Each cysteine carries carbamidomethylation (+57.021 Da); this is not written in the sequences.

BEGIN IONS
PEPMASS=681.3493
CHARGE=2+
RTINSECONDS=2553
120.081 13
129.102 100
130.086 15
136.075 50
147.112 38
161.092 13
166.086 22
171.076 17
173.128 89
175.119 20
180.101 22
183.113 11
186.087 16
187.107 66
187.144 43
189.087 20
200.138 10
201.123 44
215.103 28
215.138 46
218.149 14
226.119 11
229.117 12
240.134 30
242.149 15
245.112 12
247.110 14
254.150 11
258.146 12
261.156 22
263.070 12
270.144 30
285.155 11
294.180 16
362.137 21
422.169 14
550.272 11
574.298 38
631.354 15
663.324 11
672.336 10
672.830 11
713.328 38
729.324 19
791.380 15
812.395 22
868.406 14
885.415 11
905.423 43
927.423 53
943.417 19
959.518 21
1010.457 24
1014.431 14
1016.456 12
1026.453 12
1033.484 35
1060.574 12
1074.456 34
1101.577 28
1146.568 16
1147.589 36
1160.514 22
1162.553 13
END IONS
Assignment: DVSTGDLKDAVNK
Estimated probability: 85%
Could also be: other (prob. 15%)
Elemental formula: C56H96N16O23
Theoretical neutral mass: 1360.6834 Da
Error: +0.5 ppm
Matched intensity: 26%
Backbone bonds with an ion: 5 of 12
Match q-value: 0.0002
Source protein: Small ribosomal subunit protein eS1 (AWC38_SpisGene16351, A0A2B4RSK6)
Protein positions: 174-186
Organism: Stylophora pistillata
Precursor neutral mass: 1360.684 Da
Marked peaks: 147.112 -> y1, 261.156 -> y2, 959.518 -> y9, 1060.574 -> y10, 1147.589 -> y11, 574.298 -> y11 2+, 215.103 -> b2, 129.102 -> y1-H2O, 130.086 -> y1-NH3, 187.107 -> a2, 672.336 -> p-H2O 2+, 672.830 -> p-NH3 2+

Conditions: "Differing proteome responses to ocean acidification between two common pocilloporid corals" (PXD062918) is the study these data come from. Species: Stylophora pistillata. Peptides were generated by digestion with trypsin. Fragmentation = HCD.